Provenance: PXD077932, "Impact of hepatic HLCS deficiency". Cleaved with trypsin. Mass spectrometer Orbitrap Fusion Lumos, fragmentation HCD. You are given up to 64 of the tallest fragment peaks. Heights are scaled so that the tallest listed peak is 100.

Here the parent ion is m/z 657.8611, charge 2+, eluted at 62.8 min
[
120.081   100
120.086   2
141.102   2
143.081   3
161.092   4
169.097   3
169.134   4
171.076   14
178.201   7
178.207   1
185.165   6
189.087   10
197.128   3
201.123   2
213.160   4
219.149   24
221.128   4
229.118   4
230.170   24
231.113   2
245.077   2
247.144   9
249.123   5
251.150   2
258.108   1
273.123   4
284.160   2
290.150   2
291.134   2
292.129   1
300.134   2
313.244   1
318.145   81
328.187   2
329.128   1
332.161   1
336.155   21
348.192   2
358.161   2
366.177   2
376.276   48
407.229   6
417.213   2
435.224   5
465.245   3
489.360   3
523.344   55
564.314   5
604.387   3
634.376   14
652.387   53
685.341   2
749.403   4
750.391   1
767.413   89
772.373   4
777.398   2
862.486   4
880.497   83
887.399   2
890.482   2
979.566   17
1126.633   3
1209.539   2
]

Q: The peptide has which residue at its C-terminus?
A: Lysine (K).

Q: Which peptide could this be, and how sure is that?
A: STFVLDEFK[TMT6plex]
Estimated confidence: high

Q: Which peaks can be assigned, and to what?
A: 120.08 is F immonium, 767.41 is y_4+, 880.50 is y_5+, 318.15 is b_3-H2O+, 523.34 is y_2+, 652.39 is y_3+, 376.28 is y_1+, 219.15 is int FV-CO, 230.17 is cleaved tag, 336.16 is b_3+, 979.57 is y_6+, 171.08 is b_2-H2O+, 634.38 is y_3-H2O+, 189.09 is b_2+, 247.14 is int FV, 185.17 is int VL-CO, 407.23 is a_4+, 249.12 is int TF, 435.22 is b_4+, 161.09 is a_2+, 862.49 is y_5-H2O+, 221.13 is int TF-CO, 213.16 is int VL, 229.12 is int LD, 749.40 is y_4-H2O+, 1126.63 is y_7+, 328.19 is int VLD, 231.11 is int TF-H2O, 358.16 is int LDE, 245.08 is int DE, 417.21 is b_4-H2O+, 348.19 is int TFV, 201.12 is int LD-CO, 750.39 is y_4-NH3+